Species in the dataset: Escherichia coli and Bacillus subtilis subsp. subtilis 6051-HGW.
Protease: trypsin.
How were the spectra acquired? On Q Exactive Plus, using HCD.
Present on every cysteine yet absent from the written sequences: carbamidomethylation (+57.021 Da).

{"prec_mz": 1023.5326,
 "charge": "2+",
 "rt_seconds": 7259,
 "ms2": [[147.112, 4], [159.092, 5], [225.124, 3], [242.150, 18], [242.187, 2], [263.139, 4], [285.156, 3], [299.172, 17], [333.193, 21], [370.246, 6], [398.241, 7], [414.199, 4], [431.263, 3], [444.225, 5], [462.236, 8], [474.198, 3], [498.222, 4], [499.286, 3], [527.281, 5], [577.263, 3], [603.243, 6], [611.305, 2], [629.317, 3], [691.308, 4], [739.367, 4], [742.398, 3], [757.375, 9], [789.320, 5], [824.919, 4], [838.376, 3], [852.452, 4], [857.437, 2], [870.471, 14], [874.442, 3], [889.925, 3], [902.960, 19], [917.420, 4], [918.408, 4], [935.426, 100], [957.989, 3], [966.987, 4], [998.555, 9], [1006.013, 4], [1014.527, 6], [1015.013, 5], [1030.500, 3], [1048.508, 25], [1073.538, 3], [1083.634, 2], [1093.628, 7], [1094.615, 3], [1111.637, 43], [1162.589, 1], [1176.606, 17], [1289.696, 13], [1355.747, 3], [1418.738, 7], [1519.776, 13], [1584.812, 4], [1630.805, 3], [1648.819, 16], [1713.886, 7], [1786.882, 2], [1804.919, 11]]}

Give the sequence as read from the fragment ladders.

Precursor at m/z 1023.5326 and 2+, hence neutral mass 2045.051 Da.

Starting from water plus a proton (19.018), the y series reads from the C-terminus:
y1 147.112: +128.094 = K
y2 333.193: +186.081 = W
y3 462.236: +129.043 = E
y4 577.263: +115.027 = D
y5 691.308: +114.045 = N
y6 838.376: +147.068 = F
y7 935.426: +97.050 = P
y8 1048.508: +113.082 = L/I
y9 1176.606: +128.098 = K
y10 1289.696: +113.090 = L/I
y11 1418.738: +129.042 = E
y12 1519.776: +101.038 = T
y13 1648.819: +129.043 = E
y(n) 1804.919: +156.100 = a gap that fits R, or G + V (order open)
From the end of the y ladder to the whole peptide (MH+): 241.14 = a gap that fits L/I + Q (order open)

Start at 1.007 (a proton) and follow the b series from the N-terminus:
b2 242.150: +241.143 = a gap that fits L/I + Q (order open)
b3 299.172: +57.022 = G
b4 398.241: +99.069 = V
b5 527.281: +129.040 = E
b7 757.375: +230.094 = a gap that fits E + T, or M + V (order open)
b8 870.471: +113.096 = L/I
b9 998.555: +128.084 = K
b10 1111.637: +113.082 = L/I
b12 1355.747: +244.110 = a gap that fits F + P, or L/I + M (order open)
b14 1584.812: +229.065 = a gap that fits D + N (order open)
The last b ion falls 443.24 short of MH+ minus water, which corresponds to residues not identified by this step

Partial sequence: [gap 241.143]GVETELKLPFNDEWK. Any L could be I.

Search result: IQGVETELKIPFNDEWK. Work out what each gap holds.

241.143: IQ, 241.143 by calculation
Calculated mass 2045.047 Da; observed 2045.051 Da.

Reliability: very high, 99%
Ion assignments:
147.112 → y1
159.092 → immonium W
225.124 → b2-NH3
242.150 → b2
242.187 → internal LK
285.156 → internal QGV
299.172 → b3
333.193 → y2
370.246 → a4
398.241 → b4
414.199 → internal QGVE
444.225 → y3-H2O
462.236 → y3
474.198 → internal PFND
499.286 → a5
527.281 → b5
577.263 → y4
603.243 → internal PFNDE
611.305 → b6-NH3
691.308 → y5
739.367 → b7-H2O
757.375 → b7
789.320 → internal PFNDEW
824.919 → y13++
838.376 → y6
852.452 → b8-H2O
857.437 → b15++
870.471 → b8
874.442 → y14++
902.960 → y15++
917.420 → y7-H2O
918.408 → y7-NH3
935.426 → y7
957.989 → y16-H2O++
966.987 → y16++
998.555 → b9
1014.527 → prec-H2O++
1015.013 → prec-NH3++
1030.500 → y8-H2O
1048.508 → y8
1093.628 → b10-H2O
1094.615 → b10-NH3
1111.637 → b10
1176.606 → y9
1289.696 → y10
1355.747 → b12
1418.738 → y11
1519.776 → y12
1584.812 → b14
1630.805 → y13-H2O
1648.819 → y13
1713.886 → b15
1786.882 → y15-H2O
1804.919 → y15